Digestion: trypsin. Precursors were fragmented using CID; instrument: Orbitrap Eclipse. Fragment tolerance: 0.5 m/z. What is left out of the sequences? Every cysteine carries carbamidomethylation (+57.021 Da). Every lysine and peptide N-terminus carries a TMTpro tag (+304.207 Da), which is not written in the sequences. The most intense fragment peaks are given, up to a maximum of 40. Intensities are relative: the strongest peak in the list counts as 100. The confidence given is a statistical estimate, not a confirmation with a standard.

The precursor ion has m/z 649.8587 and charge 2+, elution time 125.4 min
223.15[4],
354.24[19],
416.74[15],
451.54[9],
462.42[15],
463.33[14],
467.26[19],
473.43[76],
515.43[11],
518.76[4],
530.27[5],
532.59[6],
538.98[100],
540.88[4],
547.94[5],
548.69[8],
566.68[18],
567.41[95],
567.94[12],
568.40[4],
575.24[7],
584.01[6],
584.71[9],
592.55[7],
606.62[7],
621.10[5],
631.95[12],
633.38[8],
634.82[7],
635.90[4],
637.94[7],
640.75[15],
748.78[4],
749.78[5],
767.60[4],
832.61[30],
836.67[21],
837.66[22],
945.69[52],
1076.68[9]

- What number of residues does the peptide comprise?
  Length: 10 residues.

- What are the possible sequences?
  NLSGGVLMGF (0.99)

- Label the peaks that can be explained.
  945.69: b7 | 832.61: b6 | 354.24: y3 | 467.26: y4 | 640.75: prec-H2O++ | 515.43: b2-NH3 | 1076.68: b8 | 532.59: b2 | 223.15: y2 | 767.60: y8

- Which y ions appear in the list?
  y2, y3, y4 and y8.

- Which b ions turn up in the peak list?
  b2, b6, b7 and b8.

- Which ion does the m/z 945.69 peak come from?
  Peak m/z 945.69 -> b7: the first 7 residues (NLSGGVL), charge 1+.

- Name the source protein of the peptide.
  DENN domain containing 4A (Dennd4a, E9Q8V6), residues 1034 to 1043.